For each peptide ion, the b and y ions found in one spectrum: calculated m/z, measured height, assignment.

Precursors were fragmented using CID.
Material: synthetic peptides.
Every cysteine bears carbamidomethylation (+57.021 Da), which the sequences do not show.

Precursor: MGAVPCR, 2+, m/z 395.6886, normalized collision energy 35
175.119 [1] [y1]
189.069 [6] [b2]
260.106 [20] [b3]
266.139 [1] [y4^2]
301.658 [1] [y5^2]
330.168 [1] [y6^2]
335.150 [1] [y2]
359.175 [45] [b4]
432.202 [100] [y3]
456.228 [1] [b5]
531.271 [12] [y4]
602.308 [11] [y5]
616.258 [1] [b6]
659.329 [21] [y6]

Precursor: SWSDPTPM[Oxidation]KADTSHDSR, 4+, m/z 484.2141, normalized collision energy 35
172.084 [1] [y4^3]
175.119 [1] [y1]
189.093 [1] [y3^2]
201.094 [1] [y5^3]
257.622 [1] [y4^2]
262.151 [3] [y2]
273.119 [1] [y7^3]
274.119 [12] [b2]
301.138 [1] [y5^2]
339.497 [1] [y9^3]
351.662 [2] [y6^2]
361.151 [1] [b3]
377.178 [1] [y3]
409.175 [1] [y7^2]
420.859 [4] [y11^3]
444.694 [1] [y8^2]
454.542 [1] [y12^3]
476.178 [9] [b4]
508.741 [1] [y9^2]
514.237 [1] [y4]
519.893 [1] [b14^3]
525.235 [6] [y14^3]
554.246 [100] [y15^3]
558.235 [1] [b15^3]
559.253 [1] [b10^2]
573.230 [1] [b5]
582.259 [1] [y10^2]
587.246 [1] [b16^3]
616.272 [1] [y16^3]
616.766 [1] [b11^2]
630.786 [5] [y11^2]
667.290 [1] [b12^2]
674.278 [1] [b6]
681.309 [1] [y12^2]
702.317 [1] [y6]
729.836 [2] [y13^2]
771.331 [1] [b7]
779.336 [1] [b14^2]
787.349 [1] [y14^2]
817.344 [1] [y7]
830.865 [1] [y15^2]
836.849 [1] [b15^2]
880.365 [1] [b16^2]
888.381 [1] [y8]
918.366 [1] [b8]
923.905 [1] [y16^2]
1016.476 [1] [y9]
1046.461 [1] [b9]

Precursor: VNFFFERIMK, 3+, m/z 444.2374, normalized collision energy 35
139.580 [1] [y2^2]
147.113 [1] [y1]
214.119 [15] [b2]
274.173 [1] [y4^2]
278.153 [1] [y2]
338.694 [3] [y5^2]
361.187 [4] [b3]
412.228 [29] [y6^2]
470.737 [1] [b7^2]
485.763 [18] [y7^2]
508.255 [1] [b4]
527.279 [2] [b8^2]
547.338 [1] [y4]
559.297 [100] [y8^2]
592.800 [1] [b9^2]
616.318 [49] [y9^2]
655.324 [1] [b5]
676.381 [1] [y5]
784.366 [1] [b6]
823.449 [1] [y6]
940.468 [1] [b7]
970.518 [1] [y7]
1053.552 [1] [b8]

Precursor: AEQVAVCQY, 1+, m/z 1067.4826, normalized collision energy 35
310.140 [2] [y2]
329.146 [3] [b3]
428.214 [6] [b4]
470.170 [34] [y3]
499.251 [24] [b5]
569.239 [16] [y4]
598.320 [100] [b6]
640.276 [27] [y5]
739.344 [16] [y6]
758.350 [54] [b7]
867.403 [17] [y7]
886.409 [98] [b8]
996.445 [1] [y8]

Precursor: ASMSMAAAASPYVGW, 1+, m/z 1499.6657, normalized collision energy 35
508.189 [1] [b5]
524.250 [2] [y4]
579.227 [2] [b6]
621.303 [35] [y5]
650.264 [2] [b7]
708.335 [33] [y6]
721.301 [11] [b8]
779.372 [11] [y7]
792.338 [16] [b9]
850.409 [13] [y8]
879.370 [35] [b10]
921.446 [13] [y9]
976.423 [1] [b11]
992.484 [5] [y10]
1123.524 [4] [y11]
1139.486 [18] [b12]
1210.556 [8] [y12]
1238.554 [100] [b13]
1295.576 [39] [b14]
1341.597 [3] [y13]
1428.629 [1] [y14]

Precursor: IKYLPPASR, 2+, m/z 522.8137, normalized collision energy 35
175.119 [6] [y1]
242.186 [26] [b2]
262.151 [2] [y2]
264.150 [1] [y5^2]
308.197 [1] [b5^2]
333.188 [1] [y3]
392.242 [1] [b7^2]
402.224 [1] [y7^2]
405.250 [21] [b3]
430.241 [7] [y4]
435.758 [4] [b8^2]
466.272 [19] [y8^2]
518.334 [6] [b4]
527.294 [9] [y5]
615.386 [2] [b5]
640.378 [30] [y6]
712.439 [1] [b6]
783.476 [1] [b7]
803.441 [100] [y7]
870.508 [3] [b8]
931.536 [1] [y8]

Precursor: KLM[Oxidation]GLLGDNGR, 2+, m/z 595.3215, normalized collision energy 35
175.119 [2] [y1]
232.140 [2] [y2]
242.186 [9] [b2]
280.167 [1] [b5^2]
316.162 [1] [y6^2]
346.183 [100] [y3]
365.220 [1] [b7^2]
389.222 [7] [b3]
401.214 [1] [y8^2]
446.243 [3] [b4]
461.210 [9] [y4]
474.732 [5] [y9^2]
479.755 [1] [b9^2]
508.266 [2] [b10^2]
518.232 [73] [y5]
531.274 [33] [y10^2]
559.327 [21] [b5]
631.316 [69] [y6]
672.411 [27] [b6]
729.433 [9] [b7]
744.400 [13] [y7]
801.421 [70] [y8]
844.460 [75] [b8]
948.457 [54] [y9]
958.503 [2] [b9]
1015.524 [3] [b10]
1061.541 [39] [y10]

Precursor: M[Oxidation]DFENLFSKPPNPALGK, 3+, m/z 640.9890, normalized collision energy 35
204.134 [1] [y2]
243.158 [1] [y5^2]
263.070 [11] [b2]
300.179 [1] [y6^2]
317.218 [2] [y3]
348.706 [2] [y7^2]
388.255 [1] [y4]
397.232 [26] [y8^2]
410.138 [14] [b3]
461.279 [13] [y9^2]
485.308 [7] [y5]
504.795 [14] [y10^2]
539.181 [7] [b4]
578.330 [37] [y11^2]
599.351 [7] [y6]
613.282 [21] [b10^2]
634.872 [13] [y12^2]
653.224 [4] [b5]
691.893 [39] [y13^2]
696.404 [15] [y7]
718.829 [4] [b12^2]
756.414 [62] [y14^2]
766.308 [11] [b6]
767.356 [6] [b13^2]
793.457 [64] [y8]
829.949 [100] [y15^2]
859.416 [3] [b15^2]
887.462 [33] [y16^2]
887.927 [33] [b16^2]
913.376 [6] [b7]
921.552 [2] [y9]
1000.408 [4] [b8]
1008.584 [3] [y10]
1128.503 [3] [b9]
1155.652 [1] [y11]
1436.651 [1] [b12]
1511.822 [1] [y14]